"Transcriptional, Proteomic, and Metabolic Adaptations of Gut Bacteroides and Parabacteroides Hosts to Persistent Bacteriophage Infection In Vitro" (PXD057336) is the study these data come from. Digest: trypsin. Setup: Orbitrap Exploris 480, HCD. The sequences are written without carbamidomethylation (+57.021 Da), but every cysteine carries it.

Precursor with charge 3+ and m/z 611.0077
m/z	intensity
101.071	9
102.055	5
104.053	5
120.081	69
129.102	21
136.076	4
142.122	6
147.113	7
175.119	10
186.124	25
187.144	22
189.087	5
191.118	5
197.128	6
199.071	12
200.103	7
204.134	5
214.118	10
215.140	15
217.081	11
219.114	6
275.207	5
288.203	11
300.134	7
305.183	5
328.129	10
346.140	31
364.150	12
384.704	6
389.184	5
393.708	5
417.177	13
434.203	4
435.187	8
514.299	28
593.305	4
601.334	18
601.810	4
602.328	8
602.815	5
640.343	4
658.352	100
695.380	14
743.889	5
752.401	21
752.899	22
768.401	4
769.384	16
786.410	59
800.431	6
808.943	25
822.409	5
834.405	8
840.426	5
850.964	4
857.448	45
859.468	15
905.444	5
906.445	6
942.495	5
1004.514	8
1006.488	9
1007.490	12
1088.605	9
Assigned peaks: 147.113: y1 +K, 275.207: y2 +K, 1088.605: y9, 695.380: y12^2 +GMI, 752.401: y13^2 +N, 808.943: y14^2 +L, 859.468: y15^2 +T, 215.140: b2 +LT, 129.102: y1-18, 658.352: y11-17^2, 743.889: y13-17^2, 800.431: y14-17^2, 197.128: b2-18, 187.144: a2, 389.184: int(GMIS), 101.071: Q immonium, 102.055: E immonium, 104.053: M immonium, 752.899: y13^2 iso1
Leading candidate: LTLNGMISQNKNEIKK [probable, 90%]
Intensity explained: 37%; Residues whose order the peaks leave open: G5-I7, S8-I14
Probable second peptide in the scan: ESFAQGSPELR, 2+, precursor 610.80. Ions: 175.119: y1, 217.081: b2, 288.203: y2, 364.150: b3, 435.187: b4, 514.299: y4, 601.334: y5, 786.410: y7, 857.448: y8, 1004.514: y9